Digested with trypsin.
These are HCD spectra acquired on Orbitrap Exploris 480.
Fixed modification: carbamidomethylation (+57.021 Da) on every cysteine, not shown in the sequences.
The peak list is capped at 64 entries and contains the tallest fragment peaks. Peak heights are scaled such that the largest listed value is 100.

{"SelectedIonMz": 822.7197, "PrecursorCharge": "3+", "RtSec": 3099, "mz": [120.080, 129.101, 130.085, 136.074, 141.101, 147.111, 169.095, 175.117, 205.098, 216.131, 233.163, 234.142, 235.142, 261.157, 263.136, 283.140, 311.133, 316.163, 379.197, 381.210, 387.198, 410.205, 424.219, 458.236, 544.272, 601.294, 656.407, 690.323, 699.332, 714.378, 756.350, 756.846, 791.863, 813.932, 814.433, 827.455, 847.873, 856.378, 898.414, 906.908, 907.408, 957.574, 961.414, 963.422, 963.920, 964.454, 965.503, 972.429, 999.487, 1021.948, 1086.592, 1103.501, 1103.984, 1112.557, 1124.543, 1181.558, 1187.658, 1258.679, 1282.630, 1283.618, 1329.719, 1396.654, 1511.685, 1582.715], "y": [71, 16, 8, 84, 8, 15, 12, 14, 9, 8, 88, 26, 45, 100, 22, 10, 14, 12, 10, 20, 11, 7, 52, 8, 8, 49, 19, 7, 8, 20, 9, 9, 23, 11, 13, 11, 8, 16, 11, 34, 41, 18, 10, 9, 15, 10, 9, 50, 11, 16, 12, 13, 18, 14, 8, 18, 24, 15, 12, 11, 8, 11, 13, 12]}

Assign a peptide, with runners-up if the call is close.
LFYVMTEADNTGCHLIGYFSK [0.99]

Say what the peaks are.
- b2, 261.157
- a2, 233.163
- immonium Y, 136.074
- immonium F, 120.080
- b3, 424.219
- y17++, 972.429
- y5, 601.294
- internal-YV-CO, 235.142
- y16++ isotope, 907.408
- y16++, 906.908
- y2, 234.142
- y14++, 791.863
- internal-YV, 263.136
- y6, 714.378
- y3, 381.210
- y10, 1181.558
- y18++, 1021.948
- y15++, 856.378
- y1-H2O, 129.101
- y1, 147.111
- y17-NH3++, 963.920
- y19++, 1103.501
- y13, 1511.685
- y11, 1282.630
- y14, 1582.715
- y12, 1396.654
- y7, 827.455
- y13++ isotope, 756.846
- y17-H2O++, 963.422
- y13++, 756.350
- y1-NH3, 130.085
- y4, 544.272
- y9, 1124.543
- y2-H2O, 216.131
- y15-NH3++, 847.873
- internal-FYV, 410.205
- y12-NH3++, 690.323

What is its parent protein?
Histone acetyltransferase KAT7 (KAT7, O95251), residues 442 to 462.